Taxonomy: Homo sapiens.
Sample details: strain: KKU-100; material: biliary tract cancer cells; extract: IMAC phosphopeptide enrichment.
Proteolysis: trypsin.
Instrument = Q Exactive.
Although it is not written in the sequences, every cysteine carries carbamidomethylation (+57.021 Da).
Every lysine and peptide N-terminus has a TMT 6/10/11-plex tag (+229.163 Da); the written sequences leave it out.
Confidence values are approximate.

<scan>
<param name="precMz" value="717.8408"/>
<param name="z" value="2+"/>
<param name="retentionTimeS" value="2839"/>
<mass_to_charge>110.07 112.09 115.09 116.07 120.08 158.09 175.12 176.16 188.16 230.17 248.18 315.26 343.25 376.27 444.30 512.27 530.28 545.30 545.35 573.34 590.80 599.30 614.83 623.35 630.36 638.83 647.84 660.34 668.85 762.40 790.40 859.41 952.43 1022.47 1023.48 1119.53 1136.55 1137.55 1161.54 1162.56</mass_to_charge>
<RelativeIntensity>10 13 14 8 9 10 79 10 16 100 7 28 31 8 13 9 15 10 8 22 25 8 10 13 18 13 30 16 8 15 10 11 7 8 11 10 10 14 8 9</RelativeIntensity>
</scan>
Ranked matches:
  LTEGCS[+79.9663]FRR, probability 99%
Calculated mass: 1433.6689 Da
Precursor mass error: -1.3 ppm
Explained intensity: 56%
Cleavages seen: 6 of 8
Precursor neutral mass: 1433.667 Da
Order taken from the database: S6-R8
Marked peaks:
112.09: imm R-NH3
120.08: imm F
158.09: y1-NH3
175.12: y1
230.17: whole tag
315.26: a1
343.25: b1
444.30: b2
545.35: a3
573.34: b3
630.36: b4
668.85: prec-H3PO4(2+)
762.40: a5
790.40: b5
859.41: b6-H3PO4